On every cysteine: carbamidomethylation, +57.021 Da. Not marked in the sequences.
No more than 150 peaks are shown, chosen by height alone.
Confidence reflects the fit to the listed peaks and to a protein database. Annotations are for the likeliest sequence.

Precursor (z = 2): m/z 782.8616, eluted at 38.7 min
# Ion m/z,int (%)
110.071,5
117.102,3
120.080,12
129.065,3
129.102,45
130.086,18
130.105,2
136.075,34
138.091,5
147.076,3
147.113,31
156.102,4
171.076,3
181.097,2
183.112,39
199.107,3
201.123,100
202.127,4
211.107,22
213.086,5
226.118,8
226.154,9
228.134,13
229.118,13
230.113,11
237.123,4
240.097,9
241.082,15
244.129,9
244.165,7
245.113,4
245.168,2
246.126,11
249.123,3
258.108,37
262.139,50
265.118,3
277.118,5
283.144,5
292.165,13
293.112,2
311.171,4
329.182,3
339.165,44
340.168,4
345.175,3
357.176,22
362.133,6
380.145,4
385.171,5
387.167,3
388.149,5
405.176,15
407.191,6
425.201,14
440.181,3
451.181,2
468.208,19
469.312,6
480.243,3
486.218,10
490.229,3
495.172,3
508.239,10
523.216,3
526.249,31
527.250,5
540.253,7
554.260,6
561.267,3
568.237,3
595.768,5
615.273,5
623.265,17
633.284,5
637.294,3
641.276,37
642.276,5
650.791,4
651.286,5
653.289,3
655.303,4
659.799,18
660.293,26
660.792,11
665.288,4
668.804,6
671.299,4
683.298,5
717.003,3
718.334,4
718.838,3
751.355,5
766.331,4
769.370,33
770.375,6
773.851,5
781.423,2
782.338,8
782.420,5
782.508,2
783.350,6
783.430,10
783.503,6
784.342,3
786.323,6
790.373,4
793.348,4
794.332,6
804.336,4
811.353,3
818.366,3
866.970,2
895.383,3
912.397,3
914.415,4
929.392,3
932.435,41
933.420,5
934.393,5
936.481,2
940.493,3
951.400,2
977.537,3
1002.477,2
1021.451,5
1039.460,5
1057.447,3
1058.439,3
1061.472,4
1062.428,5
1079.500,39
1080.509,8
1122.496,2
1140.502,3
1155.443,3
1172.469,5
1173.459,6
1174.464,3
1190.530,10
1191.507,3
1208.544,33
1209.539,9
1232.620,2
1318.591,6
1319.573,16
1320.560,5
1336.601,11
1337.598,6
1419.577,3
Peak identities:
mz,ion
147.113,y_1+ +K
262.139,y_2+ +N[Deamidated]
425.201,y_3+ +Y
526.249,y_4+ +T
641.276,y_5+ +D
769.370,y_6+ +K
932.435,y_7+ +Y
1079.500,y_8+ +F
540.253,y_8++
1208.544,y_9+ +E
1336.601,y_10+ +Q
668.804,y_10++
718.334,y_11++ +V
229.118,b_2+ +EV
357.176,b_3+ +Q
486.218,b_4+ +E
633.284,b_5+ +F
1039.460,b_8+ +YKD
129.102,y_1-H2O+
130.086,y_1-NH3+
244.129,y_2-H2O+
245.113,y_2-NH3+
407.191,y_3-H2O+
508.239,y_4-H2O+
623.265,y_5-H2O+
751.355,y_6-H2O+
914.415,y_7-H2O+
1190.530,y_9-H2O+
1191.507,y_9-NH3+
595.768,y_9-H2O++
1318.591,y_10-H2O+
1319.573,y_10-NH3+
659.799,y_10-H2O++
660.293,y_10-NH3++
211.107,b_2-H2O+
339.165,b_3-H2O+
468.208,b_4-H2O+
615.273,b_5-H2O+
1021.451,b_8-H2O+
201.123,a_2+
329.182,a_3+
773.851,p-H2O++
228.134,int VQ
230.113,int QE-CO
237.123,int TY-CO
240.097,int QE-H2O
249.123,int EF-CO
258.108,int QE
265.118,int TY
277.118,int EF
292.165,int YK
345.175,int KDT
362.133,int DTY-H2O
380.145,int DTY
387.167,int QEF-H2O
405.176,int QEF
440.181,int EFY
495.172,int DTYN[Deamidated]
554.260,int FYKD
568.237,int QEFY
120.080,imm. F
136.075,imm. Y
130.105,y_1-H2O+ 13C
202.127,a_2+ 13C
340.168,b_3-H2O+ 13C
527.250,y_4+ 13C
642.276,y_5+ 13C
660.792,y_10-NH3++ 13C
718.838,y_11++ 13C
770.375,y_6+ 13C
1080.509,y_8+ 13C
1209.539,y_9+ 13C
1337.598,y_10+ 13C
Assignment: EVQEFYKDTYN[Deamidated]K (confidence 0.99)
Modifications: deamidation on N11; Formula: C71H101N15O25; Order not fixed by the main ion series: none

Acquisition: The sample is from Homo sapiens. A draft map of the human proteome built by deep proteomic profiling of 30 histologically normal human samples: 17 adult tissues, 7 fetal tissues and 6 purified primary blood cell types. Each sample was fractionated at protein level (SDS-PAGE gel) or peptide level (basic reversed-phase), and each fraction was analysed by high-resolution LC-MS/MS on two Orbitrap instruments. Sample details: clinical group: histologically normal; time: adult; material: spinal cord; extract: basic reversed-phase peptide fractionation; method: basic reversed-phase fractionation, LTQ Orbitrap Elite; fraction: 21. Digestion: trypsin. Fragmented by HCD.